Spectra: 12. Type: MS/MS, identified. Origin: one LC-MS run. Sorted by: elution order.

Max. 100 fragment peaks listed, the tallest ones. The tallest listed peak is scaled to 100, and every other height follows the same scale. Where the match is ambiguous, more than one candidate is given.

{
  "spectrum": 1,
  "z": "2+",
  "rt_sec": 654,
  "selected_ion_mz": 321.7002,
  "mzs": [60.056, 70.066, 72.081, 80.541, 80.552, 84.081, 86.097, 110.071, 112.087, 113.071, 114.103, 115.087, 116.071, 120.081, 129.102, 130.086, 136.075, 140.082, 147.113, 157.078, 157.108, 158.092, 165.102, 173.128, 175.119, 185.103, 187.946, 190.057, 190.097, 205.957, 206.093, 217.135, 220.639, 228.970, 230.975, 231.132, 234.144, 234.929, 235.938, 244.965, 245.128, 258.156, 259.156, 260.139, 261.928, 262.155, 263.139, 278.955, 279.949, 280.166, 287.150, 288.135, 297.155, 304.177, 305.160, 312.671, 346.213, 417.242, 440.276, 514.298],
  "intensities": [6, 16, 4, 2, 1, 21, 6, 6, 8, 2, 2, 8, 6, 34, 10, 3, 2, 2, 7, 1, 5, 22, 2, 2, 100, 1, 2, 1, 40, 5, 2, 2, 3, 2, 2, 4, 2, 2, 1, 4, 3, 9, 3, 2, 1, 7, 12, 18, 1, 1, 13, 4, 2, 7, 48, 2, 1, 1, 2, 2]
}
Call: KPAGAAK (high)
Explained intensity: 13%; Cleavages seen: 4 of 6; Measured neutral mass: 641.386 Da
What each peak is: y1 = 147.113; y4 = 346.213; y5 = 417.242; y6 = 514.298; y1-H2O = 129.102; y1-NH3 = 130.086; b3-NH3 = 280.166; imm P = 70.066; imm K-NH3 = 84.081

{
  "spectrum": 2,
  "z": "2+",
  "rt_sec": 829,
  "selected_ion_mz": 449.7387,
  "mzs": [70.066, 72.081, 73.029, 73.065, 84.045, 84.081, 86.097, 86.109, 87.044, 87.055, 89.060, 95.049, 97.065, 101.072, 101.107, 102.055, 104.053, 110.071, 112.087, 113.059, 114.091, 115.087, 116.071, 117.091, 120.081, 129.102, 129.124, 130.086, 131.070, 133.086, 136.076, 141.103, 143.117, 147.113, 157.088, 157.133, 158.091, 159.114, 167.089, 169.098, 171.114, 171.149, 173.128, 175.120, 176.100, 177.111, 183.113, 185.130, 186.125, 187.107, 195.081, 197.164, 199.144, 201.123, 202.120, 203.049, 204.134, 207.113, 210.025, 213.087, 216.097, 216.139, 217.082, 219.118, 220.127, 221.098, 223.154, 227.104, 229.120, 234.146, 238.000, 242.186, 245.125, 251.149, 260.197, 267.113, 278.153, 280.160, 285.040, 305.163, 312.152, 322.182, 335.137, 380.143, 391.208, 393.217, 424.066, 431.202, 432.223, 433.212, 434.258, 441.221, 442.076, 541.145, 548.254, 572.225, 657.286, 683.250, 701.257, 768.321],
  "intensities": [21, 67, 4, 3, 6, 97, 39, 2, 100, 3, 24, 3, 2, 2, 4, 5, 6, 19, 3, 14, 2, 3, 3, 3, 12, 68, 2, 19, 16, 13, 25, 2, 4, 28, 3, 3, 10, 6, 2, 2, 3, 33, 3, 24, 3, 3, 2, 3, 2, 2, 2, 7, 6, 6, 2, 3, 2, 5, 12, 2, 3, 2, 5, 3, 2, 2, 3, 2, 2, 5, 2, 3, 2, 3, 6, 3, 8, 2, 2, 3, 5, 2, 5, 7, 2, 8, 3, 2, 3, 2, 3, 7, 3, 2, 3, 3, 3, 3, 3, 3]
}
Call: KLSEYMK (high)
Explained intensity: 35%; Cleavages seen: 4 of 6; Taxon: Mus musculus; Measured neutral mass: 897.463 Da
What each peak is: y1 = 147.113; y2 = 278.153; y3 = 441.221; y5 = 657.286; b2 = 242.186; y1-H2O = 129.102; y1-NH3 = 130.086; a1 = 101.107; imm E-H2O = 84.045; imm K-NH3 = 84.081; imm L/I = 86.097; imm E = 102.055; imm M = 104.053; imm Y = 136.076

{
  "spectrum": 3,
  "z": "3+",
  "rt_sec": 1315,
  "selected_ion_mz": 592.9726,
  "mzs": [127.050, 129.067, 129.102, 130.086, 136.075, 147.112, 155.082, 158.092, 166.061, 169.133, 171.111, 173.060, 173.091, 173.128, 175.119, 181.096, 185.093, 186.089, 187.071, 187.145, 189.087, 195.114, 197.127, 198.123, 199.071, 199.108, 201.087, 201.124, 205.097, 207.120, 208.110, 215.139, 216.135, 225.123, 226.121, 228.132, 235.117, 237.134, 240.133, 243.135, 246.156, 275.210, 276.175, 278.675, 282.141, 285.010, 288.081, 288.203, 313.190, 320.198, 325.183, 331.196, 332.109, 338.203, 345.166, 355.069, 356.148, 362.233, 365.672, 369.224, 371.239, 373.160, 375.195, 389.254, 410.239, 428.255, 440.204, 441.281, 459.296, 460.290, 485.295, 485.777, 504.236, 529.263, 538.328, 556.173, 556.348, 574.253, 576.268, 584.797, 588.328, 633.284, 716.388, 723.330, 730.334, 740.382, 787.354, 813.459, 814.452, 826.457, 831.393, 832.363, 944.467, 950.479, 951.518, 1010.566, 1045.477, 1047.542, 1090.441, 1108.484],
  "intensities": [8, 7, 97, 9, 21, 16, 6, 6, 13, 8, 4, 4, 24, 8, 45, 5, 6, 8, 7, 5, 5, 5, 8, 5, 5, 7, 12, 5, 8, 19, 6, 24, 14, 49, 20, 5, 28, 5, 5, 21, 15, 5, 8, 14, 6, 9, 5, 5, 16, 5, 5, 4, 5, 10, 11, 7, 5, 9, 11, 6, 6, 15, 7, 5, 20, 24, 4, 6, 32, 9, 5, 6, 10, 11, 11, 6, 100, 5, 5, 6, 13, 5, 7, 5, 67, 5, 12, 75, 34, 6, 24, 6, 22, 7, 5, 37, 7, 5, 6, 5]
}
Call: FKLESEDGDSIPPSKK (very high)
Explained intensity: 26%; Cleavages seen: 8 of 15; Taxon: Mus musculus; Measured neutral mass: 1775.896 Da
What each peak is: y1 = 147.112; y2 = 275.210; y3 = 362.233; y4 = 459.296; y5 = 556.348; y5++ = 278.675; b2 = 276.175; b3 = 389.254; b10 = 1108.484; y1-H2O = 129.102; y1-NH3 = 130.086; y4-H2O = 441.281; y5-H2O = 538.328; b3-H2O = 371.239; b7-H2O = 831.393; b7-NH3 = 832.363

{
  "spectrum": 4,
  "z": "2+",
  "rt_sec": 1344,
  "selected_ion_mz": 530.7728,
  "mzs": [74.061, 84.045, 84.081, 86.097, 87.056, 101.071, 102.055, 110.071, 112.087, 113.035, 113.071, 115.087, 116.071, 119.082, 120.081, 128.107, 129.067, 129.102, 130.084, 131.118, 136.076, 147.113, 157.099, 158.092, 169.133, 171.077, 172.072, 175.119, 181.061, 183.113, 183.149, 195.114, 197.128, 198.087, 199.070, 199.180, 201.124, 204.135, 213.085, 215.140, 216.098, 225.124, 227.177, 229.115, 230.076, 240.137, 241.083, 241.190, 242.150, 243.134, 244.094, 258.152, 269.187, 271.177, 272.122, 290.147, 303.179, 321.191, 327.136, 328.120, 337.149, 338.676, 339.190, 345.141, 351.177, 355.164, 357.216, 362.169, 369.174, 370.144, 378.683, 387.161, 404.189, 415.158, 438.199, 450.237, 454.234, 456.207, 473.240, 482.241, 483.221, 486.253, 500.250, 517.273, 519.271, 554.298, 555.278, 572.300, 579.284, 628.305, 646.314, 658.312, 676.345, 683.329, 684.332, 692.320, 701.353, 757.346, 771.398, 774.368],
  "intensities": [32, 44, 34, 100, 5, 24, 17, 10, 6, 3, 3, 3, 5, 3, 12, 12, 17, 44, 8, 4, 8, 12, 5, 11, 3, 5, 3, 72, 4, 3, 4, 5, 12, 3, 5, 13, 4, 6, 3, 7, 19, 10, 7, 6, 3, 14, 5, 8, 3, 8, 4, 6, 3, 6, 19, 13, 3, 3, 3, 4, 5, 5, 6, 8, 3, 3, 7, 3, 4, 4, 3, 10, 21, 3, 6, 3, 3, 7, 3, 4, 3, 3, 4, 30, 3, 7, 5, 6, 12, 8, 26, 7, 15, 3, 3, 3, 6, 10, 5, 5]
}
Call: KAASDANLDR (very high)
Explained intensity: 31%; Cleavages seen: 6 of 9; Taxon: Mus musculus; Measured neutral mass: 1059.531 Da
What each peak is: y1 = 175.119; y2 = 290.147; y4 = 517.273; b3 = 271.177; b5 = 473.240; b7 = 658.312; b8 = 771.398; y1-NH3 = 158.092; y4-NH3 = 500.250; b2-NH3 = 183.113; b5-NH3 = 456.207; imm K-NH3 = 84.081; imm L/I = 86.097; imm N = 87.056; imm R-NH3 = 112.087
Probable co-eluting peptide: TNEKVELQELNDR, charge 3, m/z 529.94; its peaks: b2 = 216.098; b3 = 345.141; y3 = 404.189; b5 = 572.300; y5 = 646.314

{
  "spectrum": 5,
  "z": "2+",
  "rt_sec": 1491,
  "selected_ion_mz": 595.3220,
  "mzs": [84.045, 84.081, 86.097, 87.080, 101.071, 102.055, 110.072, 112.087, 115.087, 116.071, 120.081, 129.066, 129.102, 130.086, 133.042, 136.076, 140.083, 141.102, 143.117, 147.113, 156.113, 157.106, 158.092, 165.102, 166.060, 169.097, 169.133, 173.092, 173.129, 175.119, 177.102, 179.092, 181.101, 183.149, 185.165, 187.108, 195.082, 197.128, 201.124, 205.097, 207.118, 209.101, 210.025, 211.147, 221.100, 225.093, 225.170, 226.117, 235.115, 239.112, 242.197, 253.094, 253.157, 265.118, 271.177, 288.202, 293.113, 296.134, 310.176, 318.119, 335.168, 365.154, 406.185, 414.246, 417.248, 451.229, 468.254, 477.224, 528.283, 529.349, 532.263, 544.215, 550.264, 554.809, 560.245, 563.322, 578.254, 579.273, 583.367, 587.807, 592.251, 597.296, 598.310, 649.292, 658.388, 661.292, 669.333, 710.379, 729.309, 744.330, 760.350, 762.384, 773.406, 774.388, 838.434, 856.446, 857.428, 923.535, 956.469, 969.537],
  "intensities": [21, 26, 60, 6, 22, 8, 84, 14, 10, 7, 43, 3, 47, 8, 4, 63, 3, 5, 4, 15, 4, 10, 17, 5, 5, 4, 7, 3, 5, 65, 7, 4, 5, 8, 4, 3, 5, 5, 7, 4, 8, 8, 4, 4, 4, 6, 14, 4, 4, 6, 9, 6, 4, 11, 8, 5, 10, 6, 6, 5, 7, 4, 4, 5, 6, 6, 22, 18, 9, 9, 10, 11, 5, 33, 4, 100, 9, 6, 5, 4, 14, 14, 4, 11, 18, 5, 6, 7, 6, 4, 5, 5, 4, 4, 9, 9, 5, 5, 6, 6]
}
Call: RLM(+15.99)DELQLR (very high)
Explained intensity: 37%; Cleavages seen: 6 of 8; Taxon: Mus musculus; Measured neutral mass: 1188.629 Da
What each peak is: y1 = 175.119; y2 = 288.202; y4 = 529.349; y5 = 658.388; y6 = 773.406; b4 = 532.263; b5 = 661.292; b6 = 774.388; y1-NH3 = 158.092; y2-NH3 = 271.177; y7-CH4SO = 856.446; y8-CH4SO = 969.537; b4-CH4SO = 468.254; b5-CH4SO = 597.296; b6-CH4SO = 710.379; a2 = 242.197; p-CH4SO++ = 563.322; imm E-H2O = 84.045; imm L/I = 86.097; imm Q = 101.071; imm E = 102.055; imm R-NH3 = 112.087

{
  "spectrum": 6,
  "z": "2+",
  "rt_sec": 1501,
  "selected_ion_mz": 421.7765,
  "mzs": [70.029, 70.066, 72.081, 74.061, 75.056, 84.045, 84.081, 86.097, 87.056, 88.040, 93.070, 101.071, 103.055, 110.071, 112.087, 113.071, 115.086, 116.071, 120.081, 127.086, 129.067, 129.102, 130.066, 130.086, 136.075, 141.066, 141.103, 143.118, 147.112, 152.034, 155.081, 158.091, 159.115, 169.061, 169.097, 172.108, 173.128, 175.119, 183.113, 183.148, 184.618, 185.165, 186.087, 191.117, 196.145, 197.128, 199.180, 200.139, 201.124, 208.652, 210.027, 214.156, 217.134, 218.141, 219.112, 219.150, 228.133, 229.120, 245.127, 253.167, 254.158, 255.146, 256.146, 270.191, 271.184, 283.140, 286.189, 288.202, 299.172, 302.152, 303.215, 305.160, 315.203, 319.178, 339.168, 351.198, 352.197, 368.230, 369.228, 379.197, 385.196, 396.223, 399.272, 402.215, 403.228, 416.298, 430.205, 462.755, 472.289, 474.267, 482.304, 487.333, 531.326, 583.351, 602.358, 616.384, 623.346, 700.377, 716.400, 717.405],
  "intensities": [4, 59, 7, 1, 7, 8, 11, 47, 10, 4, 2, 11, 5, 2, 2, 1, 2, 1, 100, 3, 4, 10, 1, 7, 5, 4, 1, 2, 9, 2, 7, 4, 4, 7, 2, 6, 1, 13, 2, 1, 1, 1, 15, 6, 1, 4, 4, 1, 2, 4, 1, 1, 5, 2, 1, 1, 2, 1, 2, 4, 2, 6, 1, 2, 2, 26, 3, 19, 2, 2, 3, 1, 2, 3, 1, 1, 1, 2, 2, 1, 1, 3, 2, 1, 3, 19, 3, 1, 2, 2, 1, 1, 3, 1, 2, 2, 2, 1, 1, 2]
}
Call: IIEARLK (high)
Explained intensity: 21%; Cleavages seen: 5 of 6; Measured neutral mass: 841.538 Da
What each peak is: y1 = 147.112; y3 = 416.298; y4 = 487.333; y5 = 616.384; b5 = 583.351; y1-H2O = 129.102; y1-NH3 = 130.086; y3-NH3 = 399.272; a2 = 199.180; imm E-H2O = 84.045; imm K-NH3 = 84.081; imm L/I = 86.097; imm R-NH3 = 112.087
Probable co-eluting peptide: FPGQLNADLRK, charge 3, m/z 420.23; its peaks: b2 = 245.127; y2 = 303.215; b4 = 430.205; y4 = 531.326; y5 = 602.358; y6 = 716.400

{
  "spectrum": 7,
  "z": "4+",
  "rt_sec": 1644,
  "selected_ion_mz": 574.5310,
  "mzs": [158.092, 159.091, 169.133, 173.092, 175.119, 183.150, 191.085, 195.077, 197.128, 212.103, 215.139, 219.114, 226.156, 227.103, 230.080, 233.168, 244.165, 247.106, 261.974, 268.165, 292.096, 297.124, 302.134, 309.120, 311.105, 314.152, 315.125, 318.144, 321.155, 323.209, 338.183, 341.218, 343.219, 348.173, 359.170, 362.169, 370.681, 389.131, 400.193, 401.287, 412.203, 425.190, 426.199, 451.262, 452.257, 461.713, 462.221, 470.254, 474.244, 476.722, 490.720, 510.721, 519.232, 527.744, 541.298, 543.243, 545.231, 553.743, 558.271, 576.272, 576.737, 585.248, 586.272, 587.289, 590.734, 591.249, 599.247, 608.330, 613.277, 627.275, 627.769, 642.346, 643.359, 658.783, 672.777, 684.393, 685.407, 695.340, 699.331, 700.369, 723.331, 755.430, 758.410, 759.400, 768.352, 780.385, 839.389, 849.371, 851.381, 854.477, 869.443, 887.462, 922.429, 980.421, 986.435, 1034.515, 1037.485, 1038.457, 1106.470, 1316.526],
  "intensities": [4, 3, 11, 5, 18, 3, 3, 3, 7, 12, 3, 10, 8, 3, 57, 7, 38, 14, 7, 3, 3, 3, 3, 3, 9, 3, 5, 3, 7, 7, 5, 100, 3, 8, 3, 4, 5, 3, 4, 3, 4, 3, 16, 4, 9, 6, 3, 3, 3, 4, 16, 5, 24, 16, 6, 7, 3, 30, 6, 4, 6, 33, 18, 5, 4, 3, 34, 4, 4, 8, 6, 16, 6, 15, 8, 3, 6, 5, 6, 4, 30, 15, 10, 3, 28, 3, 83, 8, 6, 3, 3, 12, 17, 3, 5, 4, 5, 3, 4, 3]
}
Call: DRQWHQEGC(+57.02)FPVLTAEPPK (very high)
Explained intensity: 36%; Cleavages seen: 13 of 18; Taxon: Mus musculus; Measured neutral mass: 2294.095 Da
What each peak is: y2 = 244.165; y3 = 341.218; y5 = 541.298; y6 = 642.346; y7 = 755.430; b3 = 400.193; b4 = 586.272; b5 = 723.331; b5++ = 362.169; b6++ = 426.199; b7++ = 490.720; b8++ = 519.232; b9++ = 599.247; b10++ = 672.777; y2-H2O = 226.156; y3-H2O = 323.209; b8-NH3++ = 510.721; b9-NH3++ = 590.734; a5 = 695.340; TAE internal = 302.134; imm W = 159.091

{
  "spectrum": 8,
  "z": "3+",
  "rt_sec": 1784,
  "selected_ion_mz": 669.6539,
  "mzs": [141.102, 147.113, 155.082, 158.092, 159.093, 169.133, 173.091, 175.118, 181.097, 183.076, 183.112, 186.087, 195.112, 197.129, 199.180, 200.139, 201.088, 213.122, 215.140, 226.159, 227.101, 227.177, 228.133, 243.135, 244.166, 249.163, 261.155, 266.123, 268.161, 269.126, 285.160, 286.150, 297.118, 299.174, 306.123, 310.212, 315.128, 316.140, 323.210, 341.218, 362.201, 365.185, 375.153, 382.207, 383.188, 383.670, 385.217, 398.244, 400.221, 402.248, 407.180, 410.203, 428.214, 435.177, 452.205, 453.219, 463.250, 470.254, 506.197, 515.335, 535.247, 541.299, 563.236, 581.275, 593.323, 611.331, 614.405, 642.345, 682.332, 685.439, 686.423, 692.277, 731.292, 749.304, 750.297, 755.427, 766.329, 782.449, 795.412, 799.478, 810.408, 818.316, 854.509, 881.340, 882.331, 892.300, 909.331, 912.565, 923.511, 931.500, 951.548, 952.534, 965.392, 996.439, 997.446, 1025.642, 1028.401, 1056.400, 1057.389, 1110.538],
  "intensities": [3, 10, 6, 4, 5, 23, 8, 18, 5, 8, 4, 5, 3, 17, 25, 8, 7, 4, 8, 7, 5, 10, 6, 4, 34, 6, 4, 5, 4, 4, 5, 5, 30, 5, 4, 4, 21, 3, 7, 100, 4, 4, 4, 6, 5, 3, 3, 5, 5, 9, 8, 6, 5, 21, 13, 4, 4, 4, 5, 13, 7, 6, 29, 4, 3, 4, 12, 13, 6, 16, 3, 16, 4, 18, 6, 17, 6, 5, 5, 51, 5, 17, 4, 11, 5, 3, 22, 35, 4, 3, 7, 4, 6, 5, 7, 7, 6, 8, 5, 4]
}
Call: (-17.03)-QWHQEGC(+57.02)FPVLTAEPPK (very high)
Explained intensity: 39%; Cleavages seen: 14 of 16; Taxon: Mus musculus; Measured neutral mass: 2005.940 Da
What each peak is: y1 = 147.113; y2 = 244.166; y3 = 341.218; y4 = 470.254; y5 = 541.299; y6 = 642.345; y7 = 755.427; y8 = 854.509; y9 = 951.548; b3 = 435.177; b4 = 563.236; b5 = 692.277; b6 = 749.304; b6++ = 375.153; b7 = 909.331; b8 = 1056.400; y3-H2O = 323.210; b6-H2O = 731.292; b7-NH3 = 892.300; a3 = 407.180; a7 = 881.340; a8 = 1028.401; PVL internal = 310.212; WHQ internal = 452.205; imm W = 159.093
Probable co-eluting peptide: EANLLNAVIVQR, charge 2, m/z 670.39; its peaks: y1 = 175.118; b2 = 201.088; b3 = 315.128; y3 = 402.248; b4 = 428.214; y6 = 685.439; y7 = 799.478; y8 = 912.565; y9 = 1025.642

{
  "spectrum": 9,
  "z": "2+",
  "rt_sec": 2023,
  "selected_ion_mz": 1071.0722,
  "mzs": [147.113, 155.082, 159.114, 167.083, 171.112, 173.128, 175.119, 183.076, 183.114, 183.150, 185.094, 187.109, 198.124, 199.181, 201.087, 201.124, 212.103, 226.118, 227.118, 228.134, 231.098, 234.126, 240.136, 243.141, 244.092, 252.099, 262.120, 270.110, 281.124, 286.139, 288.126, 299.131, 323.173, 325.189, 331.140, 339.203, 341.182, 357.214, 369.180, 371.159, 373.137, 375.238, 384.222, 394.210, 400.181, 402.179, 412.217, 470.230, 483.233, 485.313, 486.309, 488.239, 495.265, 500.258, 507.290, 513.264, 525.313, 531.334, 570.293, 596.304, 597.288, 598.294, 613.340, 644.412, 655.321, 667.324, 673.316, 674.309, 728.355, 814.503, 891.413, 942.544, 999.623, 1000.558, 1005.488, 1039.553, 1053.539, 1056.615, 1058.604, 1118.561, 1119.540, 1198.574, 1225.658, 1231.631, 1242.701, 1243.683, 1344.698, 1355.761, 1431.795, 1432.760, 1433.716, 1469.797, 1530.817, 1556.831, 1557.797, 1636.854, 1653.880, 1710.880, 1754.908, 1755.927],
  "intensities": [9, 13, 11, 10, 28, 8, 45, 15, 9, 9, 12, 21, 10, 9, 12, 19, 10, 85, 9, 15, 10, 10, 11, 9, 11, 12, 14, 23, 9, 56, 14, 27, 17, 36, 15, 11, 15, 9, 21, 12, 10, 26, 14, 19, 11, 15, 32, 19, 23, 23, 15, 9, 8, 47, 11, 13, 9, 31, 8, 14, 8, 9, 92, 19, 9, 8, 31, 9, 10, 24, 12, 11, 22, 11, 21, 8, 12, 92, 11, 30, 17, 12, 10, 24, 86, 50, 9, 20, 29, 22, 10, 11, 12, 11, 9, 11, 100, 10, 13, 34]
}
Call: EASVTPSNLWGGQGLLGVSIR (very high)
Explained intensity: 40%; Cleavages seen: 12 of 20; Taxon: Mus musculus; Measured neutral mass: 2140.130 Da
What each peak is: y1 = 175.119; y3 = 375.238; y5 = 531.334; y6 = 644.412; y8 = 814.503; y11 = 1056.615; y12 = 1242.701; y13 = 1355.761; y14 = 1469.797; y15 = 1556.831; y16 = 1653.880; b2 = 201.087; b5 = 488.239; y12-NH3 = 1225.658; y12-NH3++ = 613.340; y16-NH3 = 1636.854; b2-H2O = 183.076; b3-H2O = 270.110; b4-H2O = 369.180; b5-H2O = 470.230; TPS internal = 286.139; LGVS internal = 357.214; TPSN internal = 400.181; PSNL internal = 412.217; PSNLW internal = 598.294; PSNLWG internal = 655.321

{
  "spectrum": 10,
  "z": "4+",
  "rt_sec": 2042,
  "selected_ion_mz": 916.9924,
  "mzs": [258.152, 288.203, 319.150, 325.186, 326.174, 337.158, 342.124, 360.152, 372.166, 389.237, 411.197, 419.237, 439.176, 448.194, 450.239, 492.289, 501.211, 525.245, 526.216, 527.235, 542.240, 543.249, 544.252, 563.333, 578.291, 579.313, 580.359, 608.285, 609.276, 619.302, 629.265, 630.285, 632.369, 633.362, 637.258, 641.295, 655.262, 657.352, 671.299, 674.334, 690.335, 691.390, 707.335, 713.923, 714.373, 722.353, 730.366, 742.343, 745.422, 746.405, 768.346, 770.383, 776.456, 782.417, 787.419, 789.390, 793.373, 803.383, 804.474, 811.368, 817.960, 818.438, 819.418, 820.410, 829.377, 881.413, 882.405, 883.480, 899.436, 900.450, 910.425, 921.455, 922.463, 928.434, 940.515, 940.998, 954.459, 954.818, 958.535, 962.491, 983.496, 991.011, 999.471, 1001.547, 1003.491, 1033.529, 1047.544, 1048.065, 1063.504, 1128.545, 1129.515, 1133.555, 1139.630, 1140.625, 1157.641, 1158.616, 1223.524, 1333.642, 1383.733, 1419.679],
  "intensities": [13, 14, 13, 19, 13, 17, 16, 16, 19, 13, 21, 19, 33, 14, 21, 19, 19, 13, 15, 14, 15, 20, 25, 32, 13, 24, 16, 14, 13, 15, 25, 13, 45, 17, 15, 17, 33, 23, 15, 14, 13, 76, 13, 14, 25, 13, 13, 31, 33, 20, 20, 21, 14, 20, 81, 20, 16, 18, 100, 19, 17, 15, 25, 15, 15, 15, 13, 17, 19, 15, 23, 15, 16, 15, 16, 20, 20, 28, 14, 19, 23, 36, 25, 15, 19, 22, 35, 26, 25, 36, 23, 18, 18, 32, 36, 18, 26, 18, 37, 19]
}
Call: LIQHAQIPPEDSEIITNMAHLGVPIVTDSTLRR (high)
Explained intensity: 17%; Cleavages seen: 9 of 32; Taxon: Mus musculus; Measured neutral mass: 3663.940 Da
What each peak is: y10 = 1157.641; y13++ = 713.923; y15++ = 817.960; y16++ = 883.480; y17++ = 940.515; b4 = 492.289; b5 = 563.333; b6 = 691.390; b7 = 804.474; y10-H2O = 1139.630; y10-NH3 = 1140.625

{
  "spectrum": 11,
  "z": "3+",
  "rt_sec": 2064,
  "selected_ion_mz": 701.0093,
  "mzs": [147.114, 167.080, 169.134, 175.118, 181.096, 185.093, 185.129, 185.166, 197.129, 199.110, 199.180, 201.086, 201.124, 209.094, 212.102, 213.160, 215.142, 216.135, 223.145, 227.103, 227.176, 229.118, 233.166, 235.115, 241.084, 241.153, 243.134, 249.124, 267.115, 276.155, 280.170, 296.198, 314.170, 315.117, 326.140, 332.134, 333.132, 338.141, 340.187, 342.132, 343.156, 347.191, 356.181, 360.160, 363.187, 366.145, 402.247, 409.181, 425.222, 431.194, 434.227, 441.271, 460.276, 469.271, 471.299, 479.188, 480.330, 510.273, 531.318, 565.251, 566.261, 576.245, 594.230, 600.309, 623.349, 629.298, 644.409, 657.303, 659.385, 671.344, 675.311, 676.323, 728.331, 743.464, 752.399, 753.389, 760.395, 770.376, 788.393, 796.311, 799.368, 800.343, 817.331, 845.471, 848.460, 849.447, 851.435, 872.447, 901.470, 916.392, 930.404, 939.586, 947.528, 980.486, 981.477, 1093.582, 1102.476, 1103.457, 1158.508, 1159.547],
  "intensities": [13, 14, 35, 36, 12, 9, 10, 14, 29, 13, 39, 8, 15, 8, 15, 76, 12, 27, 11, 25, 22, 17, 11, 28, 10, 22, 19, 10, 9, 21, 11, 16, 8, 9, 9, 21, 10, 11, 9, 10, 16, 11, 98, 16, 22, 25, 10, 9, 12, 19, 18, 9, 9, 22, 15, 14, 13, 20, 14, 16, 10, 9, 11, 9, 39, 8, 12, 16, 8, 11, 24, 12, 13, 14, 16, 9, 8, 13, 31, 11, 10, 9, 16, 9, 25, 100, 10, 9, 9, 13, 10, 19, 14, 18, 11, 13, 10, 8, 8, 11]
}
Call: ATC(+57.02)FNSDIVLMPELSTFR (high)
Explained intensity: 16%; Cleavages seen: 8 of 17; Taxon: Mus musculus; Measured neutral mass: 2100.006 Da
What each peak is: y1 = 175.118; y4 = 510.273; y5 = 623.349; y6 = 752.399; y7 = 849.447; y7++ = 425.222; y8 = 980.486; y9 = 1093.582; b5 = 594.230; b3-H2O = 315.117
Probable co-eluting peptide: HPDEPVLLEEPVVLALAEK, charge 3, m/z 700.05; its peaks: y1 = 147.114; y2 = 276.155; y3 = 347.191; y4 = 460.276; b4 = 479.188; b5 = 576.245; b6 = 675.311; y7 = 743.464; b7 = 788.393; y9 = 939.586

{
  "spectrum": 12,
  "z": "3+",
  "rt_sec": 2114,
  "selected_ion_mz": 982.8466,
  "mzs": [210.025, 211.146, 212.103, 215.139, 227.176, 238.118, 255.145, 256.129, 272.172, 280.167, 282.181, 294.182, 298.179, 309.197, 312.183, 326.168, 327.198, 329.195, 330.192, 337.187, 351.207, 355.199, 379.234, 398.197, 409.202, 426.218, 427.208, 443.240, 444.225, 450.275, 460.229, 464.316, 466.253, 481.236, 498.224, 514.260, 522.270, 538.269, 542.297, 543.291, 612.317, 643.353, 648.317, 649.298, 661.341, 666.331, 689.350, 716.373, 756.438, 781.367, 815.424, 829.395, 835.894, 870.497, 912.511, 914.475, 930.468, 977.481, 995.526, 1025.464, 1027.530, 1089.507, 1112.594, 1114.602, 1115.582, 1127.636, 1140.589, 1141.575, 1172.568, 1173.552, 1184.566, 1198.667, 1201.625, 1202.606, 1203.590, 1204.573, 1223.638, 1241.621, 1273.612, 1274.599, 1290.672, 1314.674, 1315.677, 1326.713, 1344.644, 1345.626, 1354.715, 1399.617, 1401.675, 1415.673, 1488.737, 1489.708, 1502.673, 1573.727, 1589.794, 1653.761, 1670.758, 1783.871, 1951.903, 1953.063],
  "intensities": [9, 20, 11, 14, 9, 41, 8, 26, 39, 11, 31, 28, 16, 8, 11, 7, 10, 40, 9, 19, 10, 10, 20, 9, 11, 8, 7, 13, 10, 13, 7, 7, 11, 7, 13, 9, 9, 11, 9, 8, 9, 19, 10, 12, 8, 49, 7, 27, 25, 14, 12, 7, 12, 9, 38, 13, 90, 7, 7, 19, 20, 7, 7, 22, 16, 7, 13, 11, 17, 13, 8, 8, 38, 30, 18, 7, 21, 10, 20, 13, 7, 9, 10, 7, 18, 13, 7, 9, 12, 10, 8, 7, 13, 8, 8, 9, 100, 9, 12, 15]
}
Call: GPTVLTESPLPALPASAATFLMDQHEPR (high)
Explained intensity: 28%; Cleavages seen: 15 of 27; Taxon: Mus musculus; Measured neutral mass: 2945.518 Da
What each peak is: y2 = 272.172; y4 = 538.269; y5 = 666.331; y6 = 781.367; y8 = 1025.464; y9 = 1172.568; y10 = 1273.612; y11 = 1344.644; y12 = 1415.673; y14 = 1573.727; y15++ = 835.894; y16 = 1783.871; b3 = 256.129; b4 = 355.199; b10 = 995.526; y2-NH3 = 255.145; y5-H2O = 648.317; y5-NH3 = 649.298; y15-NH3 = 1653.761; b3-H2O = 238.118; b4-H2O = 337.187; b5-H2O = 450.275; LPA internal = 282.181; PLPA internal = 379.234
Probable co-eluting peptide: YRIPADVDPLTITSSLSSDGVLTVNGPR, charge 3, m/z 981.85; its peaks: y3 = 329.195; y6 = 643.353; b6 = 716.373; y7 = 756.438; b8 = 930.468

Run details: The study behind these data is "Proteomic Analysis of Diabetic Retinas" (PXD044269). Source species: Mus musculus. The sample: strain: C57BL/6J; material: retina; extract: global proteome (no glycan enrichment). Protein digestion was performed with trypsin. Spectra were recorded on LTQ Orbitrap Velos using HCD fragmentation.